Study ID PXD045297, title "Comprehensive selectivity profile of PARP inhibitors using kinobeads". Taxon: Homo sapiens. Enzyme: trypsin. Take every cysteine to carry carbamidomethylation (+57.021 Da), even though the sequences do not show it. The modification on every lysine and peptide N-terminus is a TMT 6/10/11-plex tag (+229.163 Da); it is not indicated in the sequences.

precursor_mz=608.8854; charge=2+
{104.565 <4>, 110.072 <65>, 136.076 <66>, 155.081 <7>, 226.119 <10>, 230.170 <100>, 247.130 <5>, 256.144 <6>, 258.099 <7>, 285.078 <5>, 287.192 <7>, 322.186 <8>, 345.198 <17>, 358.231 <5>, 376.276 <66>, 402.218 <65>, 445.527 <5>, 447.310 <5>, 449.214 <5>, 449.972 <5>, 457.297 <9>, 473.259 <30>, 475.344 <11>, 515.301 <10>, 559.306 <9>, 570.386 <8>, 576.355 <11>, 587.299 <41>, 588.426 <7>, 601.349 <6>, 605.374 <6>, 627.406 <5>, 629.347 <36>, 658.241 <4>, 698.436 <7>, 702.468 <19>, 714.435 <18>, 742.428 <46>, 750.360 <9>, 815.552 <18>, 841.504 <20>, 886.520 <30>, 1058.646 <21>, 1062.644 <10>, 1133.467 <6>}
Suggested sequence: GDINLVK
Certainty: secure
Other candidates: none
Modifications: only the fixed ones | Molecular formula: C49[13C]8H99N11[15N]2O15 | Mass error: -2.5 ppm | Species: Homo sapiens
Annotated peaks:
230.170 tag ion
287.192 b1
376.276 y1
402.218 b2
475.344 y2
515.301 b3
588.426 y3
601.349 a4
629.347 b4
702.468 y4
714.435 a5
742.428 b5
815.552 y5
841.504 b6